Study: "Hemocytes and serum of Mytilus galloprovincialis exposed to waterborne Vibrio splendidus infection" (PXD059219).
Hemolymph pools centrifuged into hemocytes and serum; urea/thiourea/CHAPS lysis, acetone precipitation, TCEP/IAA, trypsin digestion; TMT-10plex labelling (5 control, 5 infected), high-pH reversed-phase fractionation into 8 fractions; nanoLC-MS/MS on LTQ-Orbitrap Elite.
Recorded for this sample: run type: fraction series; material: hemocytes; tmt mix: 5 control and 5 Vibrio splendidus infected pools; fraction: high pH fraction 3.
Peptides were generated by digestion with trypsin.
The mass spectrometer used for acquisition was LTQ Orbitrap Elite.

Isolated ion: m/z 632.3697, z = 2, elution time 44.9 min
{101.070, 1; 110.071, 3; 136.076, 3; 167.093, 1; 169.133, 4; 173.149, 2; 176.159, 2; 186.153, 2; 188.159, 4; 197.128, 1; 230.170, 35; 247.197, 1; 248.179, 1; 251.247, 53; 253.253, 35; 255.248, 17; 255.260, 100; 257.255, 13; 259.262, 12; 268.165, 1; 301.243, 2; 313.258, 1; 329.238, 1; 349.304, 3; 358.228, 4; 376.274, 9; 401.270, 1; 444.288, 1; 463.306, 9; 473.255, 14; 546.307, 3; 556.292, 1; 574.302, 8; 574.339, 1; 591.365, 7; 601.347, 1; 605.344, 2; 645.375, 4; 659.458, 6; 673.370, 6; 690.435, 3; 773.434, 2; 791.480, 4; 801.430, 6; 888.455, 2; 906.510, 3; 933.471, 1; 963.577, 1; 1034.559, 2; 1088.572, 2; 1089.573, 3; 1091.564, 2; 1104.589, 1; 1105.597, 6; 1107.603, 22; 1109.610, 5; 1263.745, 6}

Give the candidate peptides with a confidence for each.
1. (tmt)-QDTVQSK(tmt) - 99%

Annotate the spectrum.
101.070 Q immonium | 230.170 whole tag | 358.228 b(1) | 376.274 y(1) | 463.306 y(2) | 473.255 b(2) | 546.307 a(3) | 556.292 b(3)-H2O | 574.302 b(3) | 574.339 y(3)-NH3 | 591.365 y(3) | 645.375 a(4) | 673.370 b(4) | 690.435 y(4) | 773.434 a(5) | 791.480 y(5) | 801.430 b(5) | 888.455 b(6) | 906.510 y(6)

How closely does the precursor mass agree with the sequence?
By calculation the m/z is 632.3691, which means an error of +1.0 ppm.

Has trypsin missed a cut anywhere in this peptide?
Count: 0.

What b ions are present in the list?
b1, b2, b3, b4, b5 and b6.

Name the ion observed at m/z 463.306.
Assignment for m/z 463.306: y(2), i.e. the last 2 residues (SK), charge 1+.